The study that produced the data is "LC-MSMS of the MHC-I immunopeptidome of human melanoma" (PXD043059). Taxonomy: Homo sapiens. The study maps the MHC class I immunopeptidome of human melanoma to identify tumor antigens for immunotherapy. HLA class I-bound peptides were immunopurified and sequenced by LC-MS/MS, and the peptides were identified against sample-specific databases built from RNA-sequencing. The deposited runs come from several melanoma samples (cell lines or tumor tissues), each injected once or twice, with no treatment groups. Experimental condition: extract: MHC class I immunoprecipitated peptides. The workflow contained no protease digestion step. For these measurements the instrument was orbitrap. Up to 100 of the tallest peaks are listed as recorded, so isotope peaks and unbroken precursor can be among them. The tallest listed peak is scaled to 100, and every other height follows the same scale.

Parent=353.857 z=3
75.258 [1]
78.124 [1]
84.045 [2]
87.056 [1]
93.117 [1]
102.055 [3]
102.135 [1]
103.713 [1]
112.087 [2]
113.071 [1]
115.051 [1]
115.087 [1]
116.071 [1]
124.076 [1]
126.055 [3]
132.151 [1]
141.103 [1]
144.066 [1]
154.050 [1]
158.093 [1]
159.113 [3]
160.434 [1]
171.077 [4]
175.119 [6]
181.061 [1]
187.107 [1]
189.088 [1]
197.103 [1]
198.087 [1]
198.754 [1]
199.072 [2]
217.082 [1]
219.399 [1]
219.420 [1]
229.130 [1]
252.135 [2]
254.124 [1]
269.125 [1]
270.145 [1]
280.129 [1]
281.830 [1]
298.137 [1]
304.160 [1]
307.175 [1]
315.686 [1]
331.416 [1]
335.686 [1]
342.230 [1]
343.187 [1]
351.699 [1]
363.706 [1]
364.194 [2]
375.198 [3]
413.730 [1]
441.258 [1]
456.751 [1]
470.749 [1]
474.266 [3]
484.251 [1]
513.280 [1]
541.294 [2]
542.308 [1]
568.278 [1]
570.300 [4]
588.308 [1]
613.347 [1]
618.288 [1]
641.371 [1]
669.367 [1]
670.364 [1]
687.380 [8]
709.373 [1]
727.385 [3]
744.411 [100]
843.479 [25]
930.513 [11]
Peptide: ESVGGRVAER (prob. 99%)
Modifications: none
Molecular formula: C42H74N16O16
Monoisotopic mass: 1058.5469 Da
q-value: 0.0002
Protein: LIM domain and actin-binding protein 1 (LIMA1, Q9UHB6)
Species: Homo sapiens
Order taken from the database: none
Ions assigned:
imm(E-H2O): 84.045
internal GG-CO: 87.056
a1: 102.055
imm(R-NH3): 112.087
internal GG: 115.051
y1-NH3: 158.093
internal SV-CO: 159.113
y1: 175.119
internal SV: 187.107
a2: 189.088
b2-H2O: 199.072
b2: 217.082
y8^3+: 281.830
b3-H2O: 298.137
y2: 304.160
y5-NH3^2+: 307.175
y5^2+: 315.686
y6-NH3^2+: 335.686
b7^2+: 343.187
y7-H2O^2+: 363.706
y7-NH3^2+: 364.194
y3: 375.198
y8-NH3^2+: 413.730
y9-H2O^2+: 456.751
y4: 474.266
b6-H2O: 568.278
y5-NH3: 613.347
y7-NH3: 727.385
y7: 744.411
y8: 843.479
y9: 930.513